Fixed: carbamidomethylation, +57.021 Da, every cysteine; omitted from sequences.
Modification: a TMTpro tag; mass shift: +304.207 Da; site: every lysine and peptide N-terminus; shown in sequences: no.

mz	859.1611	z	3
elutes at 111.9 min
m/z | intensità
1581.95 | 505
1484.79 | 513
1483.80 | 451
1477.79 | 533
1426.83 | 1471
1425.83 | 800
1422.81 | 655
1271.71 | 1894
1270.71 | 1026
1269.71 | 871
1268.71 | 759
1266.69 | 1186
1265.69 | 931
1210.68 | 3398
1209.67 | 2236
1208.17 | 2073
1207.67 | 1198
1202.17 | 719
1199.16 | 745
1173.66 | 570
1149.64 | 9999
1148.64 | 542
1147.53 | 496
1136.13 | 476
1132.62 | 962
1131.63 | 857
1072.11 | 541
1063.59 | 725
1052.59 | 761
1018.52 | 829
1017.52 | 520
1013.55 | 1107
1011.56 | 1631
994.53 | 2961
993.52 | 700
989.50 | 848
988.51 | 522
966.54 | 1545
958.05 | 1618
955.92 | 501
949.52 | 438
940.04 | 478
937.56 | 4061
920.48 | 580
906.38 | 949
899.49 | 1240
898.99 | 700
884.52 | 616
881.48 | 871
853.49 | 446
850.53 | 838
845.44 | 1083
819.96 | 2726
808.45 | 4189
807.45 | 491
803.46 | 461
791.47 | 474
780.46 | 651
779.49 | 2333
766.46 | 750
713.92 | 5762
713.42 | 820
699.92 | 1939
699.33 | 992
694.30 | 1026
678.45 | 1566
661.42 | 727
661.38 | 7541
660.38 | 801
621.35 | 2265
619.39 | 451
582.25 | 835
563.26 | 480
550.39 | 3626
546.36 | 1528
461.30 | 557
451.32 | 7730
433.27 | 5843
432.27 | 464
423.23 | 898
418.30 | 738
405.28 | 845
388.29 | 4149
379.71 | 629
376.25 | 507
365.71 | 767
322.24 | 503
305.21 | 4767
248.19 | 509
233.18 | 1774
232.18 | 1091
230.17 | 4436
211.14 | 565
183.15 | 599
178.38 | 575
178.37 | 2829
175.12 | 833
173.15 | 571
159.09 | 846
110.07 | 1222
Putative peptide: QIDFWKPDSATQVK (confidence 99%)
Modifications: only the fixed ones
Chemical formula: C100[13C]21H190N22[15N]6O32
Theoretical neutral mass: 2574.4628 Da
Mass error: -0.5 ppm
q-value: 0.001
From protein: Carboxypeptidase B (Cpb1, B2RS76)
Location: 47-60
Taxon: Mus musculus
Residues whose order the peaks leave open: none
Matched peaks:
y1	451.32
y2	550.39
y3	678.45
y4	779.49
y5	850.53
y6	937.56
y7	1052.59
y8	1149.64
y9	1581.95
y9++	791.47
y10++	884.52
y11++	958.05
y13++	1072.11
b1	433.27
b2	546.36
b3	661.38
b4	808.45
b5	994.53
b6	1426.83
b6++	713.92
b8++	819.96
b10++	898.99
b11++	949.52
b12++	1013.55
y3-NH3	661.42
y8-H2O	1131.63
y8-NH3	1132.62
y13-NH3++	1063.59
a1	405.28
a4	780.46
a5	966.54
parent-NH3+++	853.49
internal WK	619.39
internal FWK	766.46
internal DFWK	881.48
W immonium	159.09
cleaved tag	305.21
b10++ iso1	899.49

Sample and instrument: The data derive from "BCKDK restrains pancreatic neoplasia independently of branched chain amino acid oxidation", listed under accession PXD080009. Source species: Mus musculus. Sample details: material: pancreas tissue; extract: phosphopeptide enrichment (Fe-NTA). The digest was prepared with trypsin. The spectra come from Orbitrap Fusion Lumos, and fragmentation was by HCD.